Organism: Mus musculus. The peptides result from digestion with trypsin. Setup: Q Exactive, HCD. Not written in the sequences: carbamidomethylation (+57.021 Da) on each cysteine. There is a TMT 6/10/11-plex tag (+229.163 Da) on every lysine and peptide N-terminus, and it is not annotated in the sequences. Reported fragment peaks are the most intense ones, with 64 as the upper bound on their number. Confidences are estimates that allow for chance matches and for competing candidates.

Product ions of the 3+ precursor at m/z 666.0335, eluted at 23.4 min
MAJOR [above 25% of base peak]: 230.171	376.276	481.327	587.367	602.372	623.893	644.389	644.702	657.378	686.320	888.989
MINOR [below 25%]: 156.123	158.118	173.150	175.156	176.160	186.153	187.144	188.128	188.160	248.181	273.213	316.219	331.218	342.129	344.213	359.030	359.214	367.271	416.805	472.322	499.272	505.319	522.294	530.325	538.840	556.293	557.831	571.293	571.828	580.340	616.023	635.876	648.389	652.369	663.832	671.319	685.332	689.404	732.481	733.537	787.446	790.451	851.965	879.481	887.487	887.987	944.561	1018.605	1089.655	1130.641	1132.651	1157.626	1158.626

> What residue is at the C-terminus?
Lysine, i.e. K.

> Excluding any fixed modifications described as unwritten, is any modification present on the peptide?
Yes, it has oxidation on M2.

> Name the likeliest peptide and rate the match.
EM[Oxidation]EDKVTSPEK
Estimated confidence: 99%

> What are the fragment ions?
376.276 y1 | 505.319 y2 | 602.372 y3 | 689.404 y4 | 790.451 y5 | 623.893 y7(2+) | 359.214 b1 | 571.293 b3-CH4SO | 686.320 b4-CH4SO | 331.218 a1 | 644.702 p-CH4SO(3+) | 230.171 intact tag

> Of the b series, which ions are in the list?
b1.

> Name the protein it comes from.
cAMP-regulated phosphoprotein 19 (Arpp19, P56212), residues 16 to 26.